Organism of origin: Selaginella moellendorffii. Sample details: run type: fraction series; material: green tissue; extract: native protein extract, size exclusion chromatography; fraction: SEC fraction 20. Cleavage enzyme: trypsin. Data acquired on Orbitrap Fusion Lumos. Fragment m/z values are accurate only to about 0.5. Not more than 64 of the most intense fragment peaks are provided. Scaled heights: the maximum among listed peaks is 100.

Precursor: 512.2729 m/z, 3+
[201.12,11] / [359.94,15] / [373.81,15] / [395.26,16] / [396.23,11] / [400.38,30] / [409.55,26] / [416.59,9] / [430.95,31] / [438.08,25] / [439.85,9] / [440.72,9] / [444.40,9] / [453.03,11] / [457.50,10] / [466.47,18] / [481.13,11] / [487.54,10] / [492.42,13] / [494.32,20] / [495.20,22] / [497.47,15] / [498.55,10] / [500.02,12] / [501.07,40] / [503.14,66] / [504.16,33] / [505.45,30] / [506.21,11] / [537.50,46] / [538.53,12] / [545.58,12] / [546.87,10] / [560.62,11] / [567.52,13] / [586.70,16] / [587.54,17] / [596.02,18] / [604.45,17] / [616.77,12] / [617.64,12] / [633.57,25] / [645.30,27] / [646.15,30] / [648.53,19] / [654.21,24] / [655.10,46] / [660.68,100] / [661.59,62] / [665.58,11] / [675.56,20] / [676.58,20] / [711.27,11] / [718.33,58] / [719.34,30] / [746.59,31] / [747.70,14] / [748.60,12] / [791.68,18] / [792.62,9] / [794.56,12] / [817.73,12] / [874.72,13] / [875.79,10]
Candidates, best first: {"LDLYVAAAGFNPQR": "almost certain"}
Modified residues: none; Formula: C70H107N19O20; Precursor error: +1.9 ppm; Backbone bonds with an ion: 8 of 13; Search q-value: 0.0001; Measured neutral mass: 1533.797 Da; Order taken from the database: L1-D2, L3-Y4, F10-N11, P12-R14
Ions assigned:
  373.81 b7(2+)
  395.26 y7(2+)
  400.38 y3
  409.55 b8(2+)
  430.95 y8(2+)
  438.08 b9(2+)
  466.47 y9(2+)
  505.45 b4
  604.45 b5
  654.21 y12(2+)
  675.56 b6
  718.33 y6
  719.34 y6 13C
  746.59 b7
  747.70 b7 13C
  874.72 b9